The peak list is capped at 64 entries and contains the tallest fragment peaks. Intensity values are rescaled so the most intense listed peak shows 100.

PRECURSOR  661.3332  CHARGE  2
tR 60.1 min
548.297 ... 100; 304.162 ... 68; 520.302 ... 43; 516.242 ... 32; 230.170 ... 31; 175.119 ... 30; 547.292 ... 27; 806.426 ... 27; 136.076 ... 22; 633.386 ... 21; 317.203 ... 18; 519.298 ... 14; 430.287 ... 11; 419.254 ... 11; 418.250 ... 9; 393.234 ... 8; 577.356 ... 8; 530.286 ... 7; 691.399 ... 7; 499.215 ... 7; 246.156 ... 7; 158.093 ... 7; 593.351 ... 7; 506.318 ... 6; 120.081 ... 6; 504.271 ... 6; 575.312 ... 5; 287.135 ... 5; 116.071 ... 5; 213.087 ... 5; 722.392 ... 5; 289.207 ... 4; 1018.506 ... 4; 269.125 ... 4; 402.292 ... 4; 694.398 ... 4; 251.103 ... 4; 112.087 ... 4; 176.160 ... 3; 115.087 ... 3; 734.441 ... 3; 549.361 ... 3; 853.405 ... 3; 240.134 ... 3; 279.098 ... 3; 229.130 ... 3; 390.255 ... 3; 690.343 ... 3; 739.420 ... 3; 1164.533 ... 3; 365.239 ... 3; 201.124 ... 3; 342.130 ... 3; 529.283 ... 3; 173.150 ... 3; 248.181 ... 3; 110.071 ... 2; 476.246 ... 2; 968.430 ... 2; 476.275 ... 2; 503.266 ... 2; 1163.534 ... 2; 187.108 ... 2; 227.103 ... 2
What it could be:
1. [TMT6plex]-SLFNDPDER (99%)
Precursor mass error: +0.4 ppm; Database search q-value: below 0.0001; Protein: ATP-dependent RNA helicase p62 (Rm62, P19109); Residues: 127-135; Measured neutral mass: 1320.652 Da; Stretches of unproven order: P6-D7
Peaks accounted for: 112.087 immonium R-NH3; 120.081 immonium F; 158.093 y1-NH3; 175.119 y1; 230.170 whole tag; 287.135 y2-NH3; 289.207 a1; 304.162 y2; 317.203 b1; 342.130 internal PDE; 402.292 a2; 430.287 b2; 499.215 y4-NH3; 516.242 y4; 549.361 a3; 577.356 b3; 691.399 b4; 806.426 b5; 1018.506 b7

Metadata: Origin (species): Drosophila melanogaster. Sample conditions: extract: iPOND streptavidin pull-down of EdU-labelled nascent chromatin; multiplexed conditions: EdU pulse and thymidine chase replicates. For digestion, trypsin was used. MS/MS fragmentation: HCD.